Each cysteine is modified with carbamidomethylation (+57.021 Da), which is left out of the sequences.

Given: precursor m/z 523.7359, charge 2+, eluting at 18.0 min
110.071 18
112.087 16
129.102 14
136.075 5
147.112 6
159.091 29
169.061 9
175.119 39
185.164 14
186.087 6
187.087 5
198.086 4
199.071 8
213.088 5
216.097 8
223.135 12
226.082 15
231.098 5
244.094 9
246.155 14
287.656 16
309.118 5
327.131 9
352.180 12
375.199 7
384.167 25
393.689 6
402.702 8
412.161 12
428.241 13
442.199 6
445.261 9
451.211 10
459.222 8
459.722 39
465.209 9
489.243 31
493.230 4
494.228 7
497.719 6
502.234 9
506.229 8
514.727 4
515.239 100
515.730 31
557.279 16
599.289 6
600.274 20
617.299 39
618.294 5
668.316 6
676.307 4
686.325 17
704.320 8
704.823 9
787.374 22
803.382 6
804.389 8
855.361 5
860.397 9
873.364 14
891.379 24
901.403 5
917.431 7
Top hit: EGGWQNEAR [99%]
PTMs: none | Calculated monoisotopic mass: 1045.4577 Da | Precursor error: -0.5 ppm | Matched intensity: 33% | Cleavages seen: 8 of 8 | Precursor neutral mass: 1045.457 Da
Assigned peaks: imm(R-NH3) = 112.087, imm(W) = 159.091, b2-H2O = 169.061, y1 = 175.119, a3 = 216.097, b3-H2O = 226.082, b3 = 244.094, y2 = 246.155, y3 = 375.199, b4-H2O = 412.161, y8^2+ = 459.222, y4 = 489.243, prec-H2O^2+ = 514.727, y5-H2O = 599.289, y5-NH3 = 600.274, y5 = 617.299, y6 = 803.382, y7 = 860.397, y8 = 917.431

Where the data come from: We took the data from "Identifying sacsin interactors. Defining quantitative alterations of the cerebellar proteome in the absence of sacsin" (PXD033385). Species in the dataset: Homo sapiens and Mus musculus. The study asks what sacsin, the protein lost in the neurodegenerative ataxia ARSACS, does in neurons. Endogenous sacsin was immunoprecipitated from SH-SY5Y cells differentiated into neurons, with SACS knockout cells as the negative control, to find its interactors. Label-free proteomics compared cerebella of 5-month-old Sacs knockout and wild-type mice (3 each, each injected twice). Recorded for this sample: strain: C57BL/6; material: cerebellum; genotype: Sacs knockout; extract: whole tissue lysate (8 M urea); method: Orbitrap Exploris 480. enzyme=trypsin. These are HCD spectra.